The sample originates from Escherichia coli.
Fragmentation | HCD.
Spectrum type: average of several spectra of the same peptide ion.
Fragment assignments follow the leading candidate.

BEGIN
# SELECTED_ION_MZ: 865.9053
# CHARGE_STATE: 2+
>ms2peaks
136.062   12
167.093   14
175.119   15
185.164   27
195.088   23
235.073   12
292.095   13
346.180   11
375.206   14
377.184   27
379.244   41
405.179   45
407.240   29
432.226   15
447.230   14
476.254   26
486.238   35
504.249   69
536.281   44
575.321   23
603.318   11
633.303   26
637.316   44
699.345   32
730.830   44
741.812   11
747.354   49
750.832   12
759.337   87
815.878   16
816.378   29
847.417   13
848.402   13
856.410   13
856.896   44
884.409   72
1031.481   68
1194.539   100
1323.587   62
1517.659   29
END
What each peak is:
y1	175.12
a2	185.16
y3	346.18
a4	379.24
b4	407.24
y4	447.23
b5	536.28
y5	633.30
b6	699.35
y13^2	816.38
parent-H2O^2	856.90
Assignment: VIGHEYFHN(deam)WTGNR, probability 0.99
Elemental formula: C79H107N23O22
Calculated monoisotopic mass: 1729.7961 Da
Species: Escherichia coli
Order not shown by the fragments: I2-H4, F7-N9, G12-N13